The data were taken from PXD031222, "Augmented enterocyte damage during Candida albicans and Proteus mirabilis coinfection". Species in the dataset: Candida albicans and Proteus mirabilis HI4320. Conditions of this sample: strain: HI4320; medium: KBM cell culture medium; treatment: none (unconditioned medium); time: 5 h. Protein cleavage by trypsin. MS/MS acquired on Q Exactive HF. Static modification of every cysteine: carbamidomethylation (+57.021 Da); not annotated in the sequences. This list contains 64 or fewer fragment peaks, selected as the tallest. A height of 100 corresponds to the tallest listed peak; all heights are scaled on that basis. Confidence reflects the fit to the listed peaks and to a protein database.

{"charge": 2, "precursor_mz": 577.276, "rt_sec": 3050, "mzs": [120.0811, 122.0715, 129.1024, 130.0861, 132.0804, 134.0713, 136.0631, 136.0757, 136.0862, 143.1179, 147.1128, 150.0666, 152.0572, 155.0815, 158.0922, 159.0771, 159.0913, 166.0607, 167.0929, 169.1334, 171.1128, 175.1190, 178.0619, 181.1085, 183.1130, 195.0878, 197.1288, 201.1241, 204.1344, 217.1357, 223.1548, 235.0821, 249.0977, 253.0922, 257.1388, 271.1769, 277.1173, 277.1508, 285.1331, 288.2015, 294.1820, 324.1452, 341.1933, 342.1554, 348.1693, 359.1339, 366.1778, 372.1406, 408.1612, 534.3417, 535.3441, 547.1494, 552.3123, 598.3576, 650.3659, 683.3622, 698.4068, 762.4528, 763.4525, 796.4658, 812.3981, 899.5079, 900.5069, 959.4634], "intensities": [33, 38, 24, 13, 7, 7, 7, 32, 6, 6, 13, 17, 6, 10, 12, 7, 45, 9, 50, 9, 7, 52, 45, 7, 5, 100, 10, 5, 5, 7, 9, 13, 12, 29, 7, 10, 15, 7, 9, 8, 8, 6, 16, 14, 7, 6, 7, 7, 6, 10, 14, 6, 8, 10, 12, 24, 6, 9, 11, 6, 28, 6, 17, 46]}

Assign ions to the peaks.
y1 +R (175.1190), y2 +L (288.2015), y4 +TY (552.3123), y5 +M (683.3622), y6 +E (812.3981), y7 +F (959.4634), b2 +GH (195.0878), b3 +F (342.1554), y1-NH3 (158.0922), y2-NH3 (271.1769), b3-H2O (324.1452), a2 (167.0929), HF-CO internal (257.1388), FE internal (277.1173), HF internal (285.1331), FEM internal (408.1612), immonium F (120.0811), immonium Y (136.0757)

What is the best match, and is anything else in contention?
GHFEMTYLR (confidence 99%)